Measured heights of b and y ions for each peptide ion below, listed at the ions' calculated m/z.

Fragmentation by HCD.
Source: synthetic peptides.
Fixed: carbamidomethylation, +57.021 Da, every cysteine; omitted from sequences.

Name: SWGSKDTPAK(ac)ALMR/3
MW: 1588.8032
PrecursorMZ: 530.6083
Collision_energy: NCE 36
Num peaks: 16
175.119 32 y1
274.119 31 b2
306.159 16 y2
414.742 16 y7++
419.243 23 y3
490.281 76 y4
586.826 12 y10++
658.853 12 y12++
660.386 48 y5
661.294 4 b6
731.423 32 y6
762.342 18 b7
828.476 100 y7
929.524 34 y8
1044.551 52 y9
1172.646 4 y10

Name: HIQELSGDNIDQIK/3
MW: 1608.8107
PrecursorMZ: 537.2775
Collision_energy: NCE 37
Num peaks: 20
147.113 21 y1
251.150 39 b2
254.629 3 b4++
260.197 20 y2
311.171 1 b5++
354.687 9 b6++
379.209 22 b3
388.255 12 y3
503.282 53 y4
508.251 100 b4
616.366 18 y5
621.336 23 b5
708.367 4 b6
730.409 14 y6
765.389 3 b7
845.436 6 y7
880.416 9 b8
902.458 9 y8
989.490 10 y9
994.459 8 b9

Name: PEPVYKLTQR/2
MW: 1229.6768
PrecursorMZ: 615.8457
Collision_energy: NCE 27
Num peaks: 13
175.119 1 y1
227.103 16 b2
404.225 2 y3
404.737 2 y6++
423.224 3 b4
502.798 100 y8++
517.309 4 y4
567.319 6 y9++
586.287 2 b5
645.404 4 y5
808.468 9 y6
907.536 2 y7
1004.589 28 y8

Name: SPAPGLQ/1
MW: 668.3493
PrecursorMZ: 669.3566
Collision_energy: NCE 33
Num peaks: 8
147.076 12 y1
185.092 7 b2
256.129 8 b3
260.160 11 y2
317.182 4 y3
414.235 100 y4
485.272 7 y5
523.287 8 b6

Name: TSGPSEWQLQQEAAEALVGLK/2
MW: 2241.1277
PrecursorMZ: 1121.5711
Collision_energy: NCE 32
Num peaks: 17
147.113 32 y1
317.218 100 y3
416.287 60 y4
529.371 35 y5
559.236 20 b6
600.408 41 y6
729.451 27 y7
745.315 36 b7
800.488 37 y8
871.525 43 y9
873.374 32 b8
1000.567 50 y10
1128.626 68 y11
1256.684 58 y12
1369.769 77 y13
1497.827 47 y14
1683.906 32 y15